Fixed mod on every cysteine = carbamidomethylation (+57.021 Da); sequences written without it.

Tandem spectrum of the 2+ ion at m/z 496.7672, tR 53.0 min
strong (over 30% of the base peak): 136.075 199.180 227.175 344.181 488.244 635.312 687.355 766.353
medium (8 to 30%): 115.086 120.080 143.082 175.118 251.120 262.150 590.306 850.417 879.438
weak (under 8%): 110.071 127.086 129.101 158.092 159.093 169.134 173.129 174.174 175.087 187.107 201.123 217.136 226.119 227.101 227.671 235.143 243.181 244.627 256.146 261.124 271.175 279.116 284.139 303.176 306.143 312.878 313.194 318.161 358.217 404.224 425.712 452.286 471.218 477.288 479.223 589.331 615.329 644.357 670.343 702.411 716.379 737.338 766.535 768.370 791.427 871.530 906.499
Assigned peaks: y1 at 175.12 | y2 at 262.15 | y4 at 488.24 | y4++ at 244.63 | y5 at 635.31 | y5++ at 318.16 | y6 at 766.35 | y7 at 879.44 | b2 at 227.18 | b3 at 358.22 | y1-NH3 at 158.09 | y4-NH3 at 471.22 | a2 at 199.18 | internal PE at 227.10 | internal MF-CO at 251.12 | internal MF at 279.12 | imm(F) at 120.08
Peptide call: LLMFPESR
Probability correct: 0.99
Modifications: none; Mass error: +3.8 ppm; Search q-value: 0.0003; From protein: Exocyst complex component 8 (EXOC8, Q8IYI6); Taxon: Homo sapiens; Precursor neutral mass: 991.520 Da

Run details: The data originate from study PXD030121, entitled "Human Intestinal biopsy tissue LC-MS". Species: Homo sapiens. Sample details: material: colon biopsy tissue; clinical group: severe ulcerative colitis; treatment: none (no infliximab history). The enzyme used for digestion was trypsin. Fragmentation: HCD; instrument: Orbitrap Exploris 480.